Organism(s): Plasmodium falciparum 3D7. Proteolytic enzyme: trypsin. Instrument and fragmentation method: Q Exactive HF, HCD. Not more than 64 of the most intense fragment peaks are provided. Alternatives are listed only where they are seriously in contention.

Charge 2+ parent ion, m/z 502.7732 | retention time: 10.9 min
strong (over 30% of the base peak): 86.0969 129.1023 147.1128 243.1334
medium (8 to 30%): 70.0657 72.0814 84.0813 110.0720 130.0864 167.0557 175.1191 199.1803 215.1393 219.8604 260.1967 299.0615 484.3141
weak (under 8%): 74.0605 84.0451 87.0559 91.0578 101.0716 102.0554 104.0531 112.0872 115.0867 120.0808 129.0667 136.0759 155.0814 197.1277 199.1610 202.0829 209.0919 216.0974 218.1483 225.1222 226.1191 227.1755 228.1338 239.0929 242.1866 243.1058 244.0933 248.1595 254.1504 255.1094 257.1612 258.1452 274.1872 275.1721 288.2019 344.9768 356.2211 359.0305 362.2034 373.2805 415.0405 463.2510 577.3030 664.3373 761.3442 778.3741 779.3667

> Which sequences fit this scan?
LINSNTSQK (99%)

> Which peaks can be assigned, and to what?
74.0605 imm. T
84.0451 imm. Q-NH3
84.0813 imm. K-NH3
86.0969 imm. L/I
87.0559 imm. N
101.0716 imm. Q
129.1023 y_1-H2O
130.0864 y_1-NH3
147.1128 y_1
199.1803 a_2
227.1755 b_2
257.1612 y_2-H2O
258.1452 y_2-NH3
275.1721 y_2
362.2034 y_3
463.2510 y_4
761.3442 y_7-NH3
778.3741 y_7

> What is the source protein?
CCR4-NOT transcription complex subunit 1, putative (PF3D7_1103800, Q8IIW4), residues 1006 to 1014.

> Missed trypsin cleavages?
Missed sites: 0.